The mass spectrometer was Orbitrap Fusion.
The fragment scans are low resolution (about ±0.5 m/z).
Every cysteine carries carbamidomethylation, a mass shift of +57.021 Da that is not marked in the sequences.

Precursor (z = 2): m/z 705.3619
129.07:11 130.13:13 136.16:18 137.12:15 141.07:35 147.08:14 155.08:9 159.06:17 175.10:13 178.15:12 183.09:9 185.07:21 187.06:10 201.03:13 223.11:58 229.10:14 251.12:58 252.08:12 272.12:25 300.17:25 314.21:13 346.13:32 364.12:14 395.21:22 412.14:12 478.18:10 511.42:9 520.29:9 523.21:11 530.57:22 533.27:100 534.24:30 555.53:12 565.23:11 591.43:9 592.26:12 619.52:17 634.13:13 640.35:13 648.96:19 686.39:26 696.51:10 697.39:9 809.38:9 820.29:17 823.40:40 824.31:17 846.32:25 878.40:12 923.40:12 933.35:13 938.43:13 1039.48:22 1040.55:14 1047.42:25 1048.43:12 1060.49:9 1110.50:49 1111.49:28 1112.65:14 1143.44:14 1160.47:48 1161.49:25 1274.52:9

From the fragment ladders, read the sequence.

The precursor has m/z 705.3619 and charge 2+, which gives a neutral mass of 1408.709 Da.

Start at 19.018 (water plus a proton) and follow the y series from the C-terminus:
y? 185.07: +166.05 = a gap of unknown composition
y? 395.21: +210.14 = possibly L/I + P (order not shown)
y? 523.21: +128.00 = K/Q
y? 686.39: +163.18 = Y
y? 823.40: +137.01 = H
y? 938.43: +115.03 = D
y? 1039.48: +101.05 = T
y? 1110.50: +71.02 = A
Step from the last y ion to MH+: 299.22 = possibly L/I + W (order not shown)

These singly charged ions give only part of the sequence: [299.22 Da]ATDHY(K/Q)[210.14 Da][166.05 Da].

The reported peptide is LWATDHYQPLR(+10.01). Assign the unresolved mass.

LW weighs 299.163, for the gap of 299.22.
PL weighs 210.137, for the gap of 210.14.
R(+10.01) weighs 166.109, for the gap of 166.05.
Its calculated mass is 1408.713 Da, and the precursor gives 1408.709.

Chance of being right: 0.99
Peak identities: 136.16 = imm Y, 159.06 = imm W, 185.07 = y1+, 272.12 = a2+, 300.17 = b2+, 395.21 = y3+, 412.14 = y6++, 520.29 = y8++, 523.21 = y4+, 648.96 = y10++, 686.39 = y5+, 696.51 = parent-H2O++, 823.40 = y6+, 824.31 = y6+ iso1, 938.43 = y7+, 1039.48 = y8+, 1040.55 = y8+ iso1, 1110.50 = y9+, 1111.49 = y9+ iso1